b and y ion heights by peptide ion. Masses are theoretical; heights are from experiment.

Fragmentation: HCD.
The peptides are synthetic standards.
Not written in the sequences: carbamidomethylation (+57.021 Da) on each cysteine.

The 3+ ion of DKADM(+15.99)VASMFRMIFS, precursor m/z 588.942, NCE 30
106.050, 933 y(1)+
253.118, 832 y(2)+
289.118, 139 b(5)++
374.171, 156 b(7)++
430.193, 196 b(4)+
577.229, 545 b(5)+
634.792, 389 b(11)++
676.297, 465 b(6)+
700.312, 999 b(12)++
756.854, 679 b(13)++
800.412, 368 y(6)+
830.388, 189 b(14)++
931.453, 229 y(7)+
1018.485, 724 y(8)+

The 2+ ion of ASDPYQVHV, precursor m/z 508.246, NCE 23
118.086, 30 y(1)+
159.076, 356 b(2)+
255.145, 83 y(2)+
274.103, 256 b(3)+
323.171, 20 y(5)++
354.214, 88 y(3)+
371.156, 21 b(4)+
371.698, 970 y(6)++
429.211, 693 y(7)++
472.727, 68 y(8)++
482.272, 74 y(4)+
534.219, 20 b(5)+
645.336, 125 y(5)+
662.278, 20 b(6)+
742.388, 999 y(6)+
761.346, 15 b(7)+
857.415, 348 y(7)+
944.447, 50 y(8)+

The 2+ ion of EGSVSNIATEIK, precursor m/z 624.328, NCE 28
147.113, 291 y(1)+
187.071, 87 b(2)+
260.197, 196 y(2)+
274.103, 152 b(3)+
373.172, 39 b(4)+
389.239, 150 y(3)+
438.245, 45 y(8)++
460.204, 68 b(5)+
490.287, 256 y(4)+
531.295, 84 y(10)++
561.324, 639 y(5)+
674.408, 249 y(6)+
687.331, 56 b(7)+
788.451, 381 y(7)+
875.483, 999 y(8)+
974.552, 118 y(9)+
1061.584, 58 y(10)+

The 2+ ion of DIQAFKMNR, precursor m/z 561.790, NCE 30
175.119, 126 y(1)+
229.118, 301 b(2)+
274.652, 11 y(4)++
289.162, 77 y(2)+
348.187, 34 y(5)++
357.177, 353 b(3)+
383.705, 74 y(6)++
420.202, 272 y(3)+
428.214, 225 b(4)+
447.734, 527 y(7)++
504.276, 238 y(8)++
548.297, 370 y(4)+
575.282, 29 b(5)+
695.366, 642 y(5)+
766.403, 999 y(6)+
834.418, 28 b(7)+
894.461, 591 y(7)+

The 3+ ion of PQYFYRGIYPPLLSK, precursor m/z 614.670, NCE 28
147.113, 175 y(1)+
226.119, 436 b(2)+
234.145, 222 y(2)+
327.713, 43 y(6)++
347.229, 67 y(3)+
389.182, 70 b(3)+
428.211, 41 b(6)++
513.264, 75 b(8)++
594.795, 123 b(9)++
643.322, 161 b(10)++
654.419, 194 y(6)+
691.848, 75 b(11)++
727.414, 212 y(12)++
748.390, 134 b(12)++
804.932, 47 b(13)++
808.945, 999 y(13)++
872.975, 429 y(14)++
1188.584, 66 b(9)+
1495.773, 31 b(12)+

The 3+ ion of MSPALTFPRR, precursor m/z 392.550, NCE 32
175.119, 435 y(1)+
214.640, 24 y(3)++
219.080, 142 b(2)+
288.174, 41 y(4)++
338.698, 106 y(5)++
395.240, 433 y(6)++
428.273, 145 y(3)+
430.759, 999 y(7)++
479.285, 961 y(8)++
522.801, 356 y(9)++
575.341, 82 y(4)+
676.389, 178 y(5)+
789.473, 82 y(6)+
860.510, 76 y(7)+

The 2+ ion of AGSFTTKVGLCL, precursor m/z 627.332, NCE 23
129.066, 42 b(2)+
132.102, 49 y(1)+
216.098, 201 b(3)+
292.133, 753 y(2)+
363.166, 125 b(4)+
405.217, 47 y(3)+
462.238, 82 y(4)+
464.214, 121 b(5)+
481.769, 22 b(10)++
519.786, 82 y(9)++
561.307, 171 y(5)+
561.784, 137 b(11)++
563.302, 45 y(10)++
565.262, 60 b(6)+
591.813, 25 y(11)++
689.401, 237 y(6)+
693.357, 71 b(7)+
790.449, 534 y(7)+
792.425, 175 b(8)+
849.446, 64 b(9)+
891.497, 999 y(8)+
962.531, 443 b(10)+
1038.565, 138 y(9)+
1122.561, 59 b(11)+
1125.597, 35 y(10)+
1182.619, 11 y(11)+

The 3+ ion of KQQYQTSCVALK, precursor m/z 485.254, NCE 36
147.113, 999 y(1)+
257.161, 405 b(2)+
260.197, 631 y(2)+
331.234, 847 y(3)+
385.219, 981 b(3)+
430.302, 619 y(4)+
548.283, 645 b(4)+
590.333, 825 y(5)+
676.341, 131 b(5)+
677.365, 802 y(6)+
778.413, 753 y(7)+

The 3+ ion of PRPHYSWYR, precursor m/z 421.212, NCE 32
175.119, 483 y(1)+
244.640, 444 b(4)++
254.161, 354 b(2)+
326.172, 128 b(5)++
338.182, 260 y(2)+
369.688, 128 b(6)++
488.273, 932 b(4)+
524.262, 344 y(3)+
611.294, 999 y(4)+
774.357, 391 y(5)+

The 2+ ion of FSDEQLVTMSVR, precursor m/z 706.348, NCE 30
175.119, 141 y(1)+
235.108, 173 b(2)+
274.187, 33 y(2)+
350.135, 201 b(3)+
361.219, 165 y(3)+
479.177, 57 b(4)+
492.260, 155 y(4)+
593.308, 890 y(5)+
607.236, 101 b(5)+
692.376, 999 y(6)+
720.320, 106 b(6)+
805.460, 712 y(7)+
933.519, 442 y(8)+
1062.561, 198 y(9)+
1177.588, 316 y(10)+
1264.620, 171 y(11)+

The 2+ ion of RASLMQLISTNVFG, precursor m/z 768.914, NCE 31
223.108, 512 y(2)+
400.726, 438 b(7)++
428.262, 176 b(4)+
457.268, 559 b(8)++
500.784, 205 b(9)++
559.302, 221 b(5)+
657.864, 974 b(12)++
687.361, 343 b(6)+
800.445, 904 b(7)+
913.529, 999 b(8)+
1000.561, 265 b(9)+
1215.651, 424 b(11)+
1314.720, 375 b(12)+

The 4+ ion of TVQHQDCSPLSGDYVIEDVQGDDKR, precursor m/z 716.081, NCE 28
152.111, 5 y(2)++
175.119, 61 y(1)+
201.123, 194 b(2)+
295.648, 11 y(5)++
303.214, 292 y(2)+
329.182, 24 b(3)+
355.167, 57 b(6)++
359.678, 18 y(6)++
409.212, 55 y(7)++
418.241, 60 y(3)+
435.182, 119 b(7)++
466.241, 35 b(4)+
466.725, 39 y(8)++
478.698, 152 b(8)++
527.225, 157 b(9)++
531.247, 78 y(9)++
533.268, 19 y(4)+
565.932, 9 y(15)+++
583.767, 69 b(10)++
587.789, 183 y(10)++
590.289, 176 y(5)+
594.299, 53 b(5)+
627.283, 50 b(11)++
635.978, 634 y(17)+++
637.323, 186 y(11)++
664.988, 38 y(18)+++
709.326, 121 b(6)+
713.307, 25 b(13)++
718.348, 156 y(6)+
718.854, 163 y(12)++
776.368, 111 y(13)++
794.838, 11 b(14)++
804.879, 411 y(14)++
817.416, 109 y(7)+
844.373, 17 b(15)++
845.047, 13 y(22)+++
848.395, 999 y(15)++
869.357, 99 b(7)+
887.733, 32 y(23)+++
904.937, 243 y(16)++
932.443, 129 y(8)+
953.463, 660 y(17)++
956.389, 385 b(8)+
996.979, 68 y(18)++
1061.486, 151 y(9)+
1166.526, 28 b(10)+
1174.570, 154 y(10)+
1273.638, 41 y(11)+
1436.702, 16 y(12)+